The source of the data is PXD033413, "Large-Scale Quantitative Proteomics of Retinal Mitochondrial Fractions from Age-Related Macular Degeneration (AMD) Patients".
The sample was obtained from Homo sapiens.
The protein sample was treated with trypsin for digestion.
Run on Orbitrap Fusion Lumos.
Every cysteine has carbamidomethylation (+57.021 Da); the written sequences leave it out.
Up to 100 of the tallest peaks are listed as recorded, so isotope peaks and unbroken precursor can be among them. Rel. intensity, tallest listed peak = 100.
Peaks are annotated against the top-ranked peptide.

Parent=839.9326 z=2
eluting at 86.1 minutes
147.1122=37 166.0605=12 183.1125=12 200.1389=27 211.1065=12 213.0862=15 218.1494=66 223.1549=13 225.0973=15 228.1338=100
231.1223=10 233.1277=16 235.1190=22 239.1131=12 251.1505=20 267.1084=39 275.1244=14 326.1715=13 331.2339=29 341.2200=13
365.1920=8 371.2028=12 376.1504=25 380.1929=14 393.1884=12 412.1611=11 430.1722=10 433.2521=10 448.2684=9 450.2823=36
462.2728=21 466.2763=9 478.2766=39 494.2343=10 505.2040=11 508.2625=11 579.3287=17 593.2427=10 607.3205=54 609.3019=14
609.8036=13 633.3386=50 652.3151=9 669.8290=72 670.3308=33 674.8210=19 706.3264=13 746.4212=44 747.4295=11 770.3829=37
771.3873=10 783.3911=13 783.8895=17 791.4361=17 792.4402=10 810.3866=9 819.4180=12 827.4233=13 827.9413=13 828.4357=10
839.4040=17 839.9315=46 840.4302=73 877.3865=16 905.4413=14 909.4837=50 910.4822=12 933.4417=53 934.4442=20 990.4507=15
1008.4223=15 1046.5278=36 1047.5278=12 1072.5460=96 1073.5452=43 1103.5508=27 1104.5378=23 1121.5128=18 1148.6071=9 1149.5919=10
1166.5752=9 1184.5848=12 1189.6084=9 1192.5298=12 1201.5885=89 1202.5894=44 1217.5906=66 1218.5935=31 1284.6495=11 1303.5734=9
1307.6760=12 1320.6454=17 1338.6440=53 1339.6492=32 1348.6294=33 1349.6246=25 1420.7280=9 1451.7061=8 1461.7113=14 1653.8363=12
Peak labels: 147.1122 y1 +K, 218.1494 y2 +A, 331.2339 y3 +L, 462.2728 y4 +M, 633.3386 y6 +GN, 746.4212 y7 +L, 909.4837 y8 +Y, 1072.5460 y9 +Y, 1201.5885 y10 +E, 1338.6440 y11 +H, 669.8290 y11²⁺, 783.3911 y13²⁺ +NI, 228.1338 b2 +IN, 341.2200 b3 +I, 478.2766 b4 +H, 607.3205 b5 +E, 770.3829 b6 +Y, 933.4417 b7 +Y, 1046.5278 b8 +L, 1103.5508 b9 +G, 1217.5906 b10 +N, 609.3019 b10²⁺, 1348.6294 b11 +M, 674.8210 b11²⁺, 1461.7113 b12 +L, 1320.6454 y11-H2O, 211.1065 b2-NH3, 200.1389 a2, 450.2823 a4, 839.9315 parent²⁺, 223.1549 int. IH-CO, 239.1131 int. HE-CO, 251.1505 int. IH, 267.1084 int. HE, 365.1920 int. NIH, 380.1929 int. IHE, 412.1611 int. HEY-H2O, 430.1722 int. HEY, 494.2343 int. NIHE, 609.8036 b10²⁺ iso1, 670.3308 y11²⁺ iso1, 747.4295 y7 iso1, 771.3873 b6 iso1, 783.8895 y13²⁺ iso1, 840.4302 parent²⁺ iso1, 910.4822 y8 iso1, 934.4442 b7 iso1, 1047.5278 b8 iso1, 1073.5452 y9 iso1, 1202.5894 y10 iso1, 1218.5935 b10 iso1, 1339.6492 y11 iso1, 1349.6246 b11 iso1
Ranked matches: {"INIHEYYLGNMLAK": "near certain"}
Modified residues: none
Chemical formula: C77H119N19O21S
Bonds covered: 13 of 13
From protein: Endoplasmic reticulum lectin 1 (ERLEC1, Q96DZ1)
Position in protein: 144-157
Species: Homo sapiens
Order not fixed by the main ion series: none